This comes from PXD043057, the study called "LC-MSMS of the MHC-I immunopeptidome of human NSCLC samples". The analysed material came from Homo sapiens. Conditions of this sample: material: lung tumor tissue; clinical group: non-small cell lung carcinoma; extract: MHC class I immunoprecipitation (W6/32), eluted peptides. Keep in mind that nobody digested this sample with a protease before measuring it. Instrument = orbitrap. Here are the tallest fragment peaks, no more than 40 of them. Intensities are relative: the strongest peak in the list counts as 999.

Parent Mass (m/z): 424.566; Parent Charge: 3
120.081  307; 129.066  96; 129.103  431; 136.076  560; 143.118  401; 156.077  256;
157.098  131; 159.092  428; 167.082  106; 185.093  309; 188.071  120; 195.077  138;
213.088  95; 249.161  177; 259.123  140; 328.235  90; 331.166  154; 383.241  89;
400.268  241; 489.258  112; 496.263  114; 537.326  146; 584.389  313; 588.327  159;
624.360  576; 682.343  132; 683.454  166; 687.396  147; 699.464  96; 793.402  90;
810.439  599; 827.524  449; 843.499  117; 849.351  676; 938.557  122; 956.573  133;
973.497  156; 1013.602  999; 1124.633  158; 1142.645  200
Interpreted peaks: 489.258 -> y3 +RQW, 588.327 -> y4 +V, 687.396 -> y5 +V, 843.499 -> y6 +R, 956.573 -> y7 +L, 1013.602 -> y8 +G, 1142.645 -> y9 +E, 1124.633 -> y9-H2O, 159.092 -> Imm-W
Likeliest peptide: EEGLRVVRQW (firm, 99%)
Mods: none
Formula: C56H90N18O16
Bond coverage: 7 of 9
Precursor neutral mass: 1270.676 Da
Residues the ladder does not order: R8-W10